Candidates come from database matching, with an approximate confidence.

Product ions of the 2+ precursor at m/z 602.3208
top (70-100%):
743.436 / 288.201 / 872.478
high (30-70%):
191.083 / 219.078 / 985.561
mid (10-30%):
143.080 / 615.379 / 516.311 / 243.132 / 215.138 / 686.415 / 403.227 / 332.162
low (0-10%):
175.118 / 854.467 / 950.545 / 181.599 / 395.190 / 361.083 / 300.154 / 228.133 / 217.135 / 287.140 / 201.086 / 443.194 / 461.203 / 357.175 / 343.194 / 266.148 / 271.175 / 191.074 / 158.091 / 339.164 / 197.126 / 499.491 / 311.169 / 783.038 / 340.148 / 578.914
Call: SMLEGAVLDIR
Probability correct: 0.99
Modifications: none
Monoisotopic mass: 1202.6329 Da
Error: -4.9 ppm
Species: Schistosoma japonicum
Specificity: one end was not made by the enzyme
Fragment ions:
- 158.091: y1-17
- 175.118: y1
- 191.083: a2
- 215.138: int(LE-28)
- 219.078: b2
- 228.133: int(GAV)
- 243.132: int(LE)
- 271.175: y2-17
- 288.201: y2
- 300.154: int(LEG)
- 332.162: b3
- 357.175: int(EGAV)
- 403.227: y3
- 443.194: b4-18
- 461.203: b4
- 516.311: y4
- 615.379: y5
- 686.415: y6
- 743.436: y7
- 854.467: y8-18
- 872.478: y8
- 985.561: y9

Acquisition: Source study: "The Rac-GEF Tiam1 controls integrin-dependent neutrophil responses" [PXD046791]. The sample comes from Mus musculus. Sample conditions: material: neutrophils; treatment: fMLP; bait GST-Rac1-G15A; extract: GST-Rac1-G15A pull-down, high-pH reversed-phase fractions. Peptides were produced with trypsin as the protease. How were the spectra acquired? On Orbitrap Fusion Lumos, using HCD.